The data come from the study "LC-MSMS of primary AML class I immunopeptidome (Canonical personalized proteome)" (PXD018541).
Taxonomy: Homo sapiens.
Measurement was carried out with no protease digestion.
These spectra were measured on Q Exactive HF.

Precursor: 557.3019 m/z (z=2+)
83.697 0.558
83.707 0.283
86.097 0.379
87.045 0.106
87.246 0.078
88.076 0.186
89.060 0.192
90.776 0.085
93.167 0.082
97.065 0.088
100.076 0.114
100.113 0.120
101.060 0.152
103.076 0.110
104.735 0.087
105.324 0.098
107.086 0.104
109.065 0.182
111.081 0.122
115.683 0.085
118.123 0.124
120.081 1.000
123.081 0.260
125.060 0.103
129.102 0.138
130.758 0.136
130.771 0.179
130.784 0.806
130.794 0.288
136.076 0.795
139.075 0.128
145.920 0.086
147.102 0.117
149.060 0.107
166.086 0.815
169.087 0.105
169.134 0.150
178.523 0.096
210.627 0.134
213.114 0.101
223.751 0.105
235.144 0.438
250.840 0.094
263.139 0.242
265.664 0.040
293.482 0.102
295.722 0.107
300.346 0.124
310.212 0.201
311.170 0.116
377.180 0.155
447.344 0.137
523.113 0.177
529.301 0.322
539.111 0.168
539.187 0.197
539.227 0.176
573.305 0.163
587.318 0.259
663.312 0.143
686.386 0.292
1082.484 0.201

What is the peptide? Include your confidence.
VYNPVIYVF, probability 99%

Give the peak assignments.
{"86.097": "imm(L/I)", "120.081": "imm(F)", "136.076": "imm(Y)", "166.086": "y1", "235.144": "a2", "263.139": "b2", "310.212": "internal PVI", "311.170": "internal NPV", "377.180": "b3", "573.305": "b5", "686.386": "b6"}

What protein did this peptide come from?
Opsin-3 (OPN3, Q9H1Y3), residues 303 to 311.